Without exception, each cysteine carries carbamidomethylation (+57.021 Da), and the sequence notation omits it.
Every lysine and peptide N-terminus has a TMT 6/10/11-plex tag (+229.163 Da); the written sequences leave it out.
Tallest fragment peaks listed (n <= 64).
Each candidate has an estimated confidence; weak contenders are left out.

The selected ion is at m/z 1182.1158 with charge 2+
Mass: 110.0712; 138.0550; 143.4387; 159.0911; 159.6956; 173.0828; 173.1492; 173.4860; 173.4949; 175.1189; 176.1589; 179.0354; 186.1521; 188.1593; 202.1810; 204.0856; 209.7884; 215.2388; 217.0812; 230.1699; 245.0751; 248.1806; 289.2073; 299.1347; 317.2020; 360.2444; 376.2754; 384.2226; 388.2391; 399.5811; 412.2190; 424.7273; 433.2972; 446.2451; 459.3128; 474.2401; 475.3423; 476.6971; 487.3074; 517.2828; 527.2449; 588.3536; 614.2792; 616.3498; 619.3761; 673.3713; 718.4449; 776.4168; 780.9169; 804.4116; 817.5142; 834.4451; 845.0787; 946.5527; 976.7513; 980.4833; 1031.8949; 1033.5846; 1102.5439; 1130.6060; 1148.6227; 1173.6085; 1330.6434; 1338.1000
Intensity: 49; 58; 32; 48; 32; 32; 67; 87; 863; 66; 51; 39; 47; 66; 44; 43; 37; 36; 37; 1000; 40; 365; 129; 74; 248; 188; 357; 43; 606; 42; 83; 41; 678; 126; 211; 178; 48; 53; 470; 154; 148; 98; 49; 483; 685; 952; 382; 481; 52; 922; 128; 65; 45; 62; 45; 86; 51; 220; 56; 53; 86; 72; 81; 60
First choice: SAVEGMPSNLDSEVVWGK
Certainty: confident, 99%
Chemical formula: C98[13C]8H169N23[15N]2O33S
Mass error: -3.1 ppm
Matched intensity: 74%
Backbone bonds with an ion: 15 of 17
Annotated peaks:
159.0911 → imm(W)
217.0812 → int. SE
230.1699 → cleaved tag
289.2073 → a1
299.1347 → int. PSN
317.2020 → b1
360.2444 → a2
376.2754 → y1
388.2391 → b2
412.2190 → int. PSNL
433.2972 → y2
459.3128 → a3
487.3074 → b3
527.2449 → int. PSNLD
588.3536 → a4
614.2792 → int. PSNLDS
616.3498 → b4
619.3761 → y3
673.3713 → b5
718.4449 → y4
776.4168 → a6
804.4116 → b6
817.5142 → y5
946.5527 → y6
1033.5846 → y7
1102.5439 → b9
1130.6060 → y8-H2O
1148.6227 → y8
1173.6085 → precursor-NH3 2+
1330.6434 → b11

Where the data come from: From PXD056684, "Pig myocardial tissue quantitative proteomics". Organism(s): Sus scrofa domesticus. Conditions of this sample: strain: Large White; material: myocardial tissue. The protease used was trypsin. Spectra from Orbitrap Fusion, fragmentation method HCD.